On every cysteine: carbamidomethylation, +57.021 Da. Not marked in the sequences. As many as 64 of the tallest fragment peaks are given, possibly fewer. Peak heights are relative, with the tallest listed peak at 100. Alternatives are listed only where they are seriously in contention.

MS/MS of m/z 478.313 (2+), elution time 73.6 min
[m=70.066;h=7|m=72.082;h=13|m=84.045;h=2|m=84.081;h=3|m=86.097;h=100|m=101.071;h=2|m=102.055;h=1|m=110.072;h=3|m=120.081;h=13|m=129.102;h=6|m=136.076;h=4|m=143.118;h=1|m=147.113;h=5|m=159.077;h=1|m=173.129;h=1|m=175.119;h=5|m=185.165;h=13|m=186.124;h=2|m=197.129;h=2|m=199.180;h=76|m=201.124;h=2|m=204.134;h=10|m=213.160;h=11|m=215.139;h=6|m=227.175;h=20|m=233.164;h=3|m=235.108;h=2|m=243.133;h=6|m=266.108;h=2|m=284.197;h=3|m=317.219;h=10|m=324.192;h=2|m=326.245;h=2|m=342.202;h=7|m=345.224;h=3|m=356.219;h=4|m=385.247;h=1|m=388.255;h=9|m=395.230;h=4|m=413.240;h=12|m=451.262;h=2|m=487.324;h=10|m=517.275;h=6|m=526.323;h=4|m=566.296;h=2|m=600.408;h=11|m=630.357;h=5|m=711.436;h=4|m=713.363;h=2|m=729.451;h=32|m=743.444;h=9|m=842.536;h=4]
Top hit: LIEIVAIGK, probability 99%
Modifications: none
Calculated monoisotopic mass: 954.6114 Da
Matched intensity: 81%
Protein match: Potassium-transporting ATPase ATP-binding subunit (kdpB, A0ABX6EJ37)
Location: 558-566
Precursor neutral mass: 954.611 Da
Order not fixed by the main ion series: none
What each peak is: y1 (147.113), y2 (204.134), y3 (317.219), y4 (388.255), y5 (487.324), y6 (600.408), y7 (729.451), y8 (842.536), b2 (227.175), b3 (356.219), y1-H2O (129.102), y2-H2O (186.124), y7-H2O (711.436), a2 (199.180), int(IV-CO) (185.165), int(IV) (213.160), int(IE-CO) (215.139), int(IE) (243.133), int(IVA) (284.197), int(EIV-H2O) (324.192), int(EIV) (342.202), int(EIVA) (413.240), Imm-V (72.082), Imm-E-H2O (84.045), Imm-K-NH3 (84.081), Imm-L/I (86.097), Imm-E (102.055)

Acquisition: The material is from Methylocystis hydrogenophila. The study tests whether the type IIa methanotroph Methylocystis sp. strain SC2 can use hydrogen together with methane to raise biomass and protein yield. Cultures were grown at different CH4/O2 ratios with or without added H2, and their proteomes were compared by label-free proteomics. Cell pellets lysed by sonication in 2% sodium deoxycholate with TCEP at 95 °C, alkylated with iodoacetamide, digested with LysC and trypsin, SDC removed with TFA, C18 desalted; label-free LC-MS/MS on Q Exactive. Conditions of this sample: strain: SC2; material: cells. The enzyme used for digestion was trypsin. Note that the instrument was Q Exactive.